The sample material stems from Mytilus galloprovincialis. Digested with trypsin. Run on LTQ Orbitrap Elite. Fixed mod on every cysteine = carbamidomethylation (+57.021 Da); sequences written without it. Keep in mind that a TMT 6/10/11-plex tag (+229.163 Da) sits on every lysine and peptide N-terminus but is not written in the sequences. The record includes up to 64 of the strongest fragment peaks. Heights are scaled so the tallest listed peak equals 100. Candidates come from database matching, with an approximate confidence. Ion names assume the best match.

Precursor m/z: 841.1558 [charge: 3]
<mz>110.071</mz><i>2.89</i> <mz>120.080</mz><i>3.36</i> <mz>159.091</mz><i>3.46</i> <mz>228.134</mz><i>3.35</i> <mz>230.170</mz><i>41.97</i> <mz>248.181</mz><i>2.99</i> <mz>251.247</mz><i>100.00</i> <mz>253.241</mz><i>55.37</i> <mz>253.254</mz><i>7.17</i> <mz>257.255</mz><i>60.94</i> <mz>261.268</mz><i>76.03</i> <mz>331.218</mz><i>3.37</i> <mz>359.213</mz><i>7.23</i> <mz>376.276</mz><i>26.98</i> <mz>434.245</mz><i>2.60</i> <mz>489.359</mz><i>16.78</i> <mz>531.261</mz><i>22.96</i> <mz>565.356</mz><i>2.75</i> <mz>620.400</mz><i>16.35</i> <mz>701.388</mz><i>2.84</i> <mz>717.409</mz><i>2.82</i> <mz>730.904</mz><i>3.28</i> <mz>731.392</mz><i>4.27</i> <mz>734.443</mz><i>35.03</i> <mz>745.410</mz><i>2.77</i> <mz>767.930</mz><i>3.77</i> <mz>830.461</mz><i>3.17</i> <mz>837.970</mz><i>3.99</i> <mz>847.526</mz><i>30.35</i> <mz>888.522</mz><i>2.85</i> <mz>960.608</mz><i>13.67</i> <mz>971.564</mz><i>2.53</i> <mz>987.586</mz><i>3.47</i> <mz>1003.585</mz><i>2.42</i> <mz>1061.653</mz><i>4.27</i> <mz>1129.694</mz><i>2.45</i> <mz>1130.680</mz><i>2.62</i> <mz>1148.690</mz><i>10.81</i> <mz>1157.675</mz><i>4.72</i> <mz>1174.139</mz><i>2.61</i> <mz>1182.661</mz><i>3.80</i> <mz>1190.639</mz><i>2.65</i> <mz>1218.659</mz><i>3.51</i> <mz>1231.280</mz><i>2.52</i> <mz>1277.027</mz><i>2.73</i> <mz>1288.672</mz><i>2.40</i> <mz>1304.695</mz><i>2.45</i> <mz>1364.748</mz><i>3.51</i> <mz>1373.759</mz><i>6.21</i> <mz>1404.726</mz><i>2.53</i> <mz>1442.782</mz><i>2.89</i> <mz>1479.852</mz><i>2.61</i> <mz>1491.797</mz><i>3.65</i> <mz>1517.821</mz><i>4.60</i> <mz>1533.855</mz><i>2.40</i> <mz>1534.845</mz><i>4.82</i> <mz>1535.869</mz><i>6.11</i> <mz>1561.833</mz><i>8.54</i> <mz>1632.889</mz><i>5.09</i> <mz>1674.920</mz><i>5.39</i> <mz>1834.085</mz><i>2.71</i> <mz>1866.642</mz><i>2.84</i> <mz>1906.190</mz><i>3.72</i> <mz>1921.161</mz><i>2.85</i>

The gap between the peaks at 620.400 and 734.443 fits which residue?
A difference of 114.043 is observed; it matches asparagine (N), residue mass 114.043.

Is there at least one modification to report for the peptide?
Negative.

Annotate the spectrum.
y_1 376.276; y_2 489.359; y_3 620.400; y_4 734.443; y_5 847.526; y_6 960.608; y_7 1061.653; y_8 1148.690; y_10 1364.748; y_12 1534.845; y_12^2 767.930; b_1 359.213; b_3 531.261; b_4 888.522; b_5 987.586; b_7 1157.675; b_9 1373.759; b_10^2 730.904; b_11 1561.833; b_12 1674.920; b_12^2 837.970; y_4-17 717.409; y_8-18 1130.680; y_12-17 1517.821; b_10-18 1442.782; a_1 331.218; a_7 1129.694; a_11 1533.855; intact tag 230.170

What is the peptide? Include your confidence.
EGDKVGLSESTLLNMLK, confident, 99%

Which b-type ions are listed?
b1, b3, b4, b5, b7, b9, b10, b11 and b12.

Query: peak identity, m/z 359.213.
The ion at m/z 359.213 is b_1, corresponding to the first residue (E), charge 1+.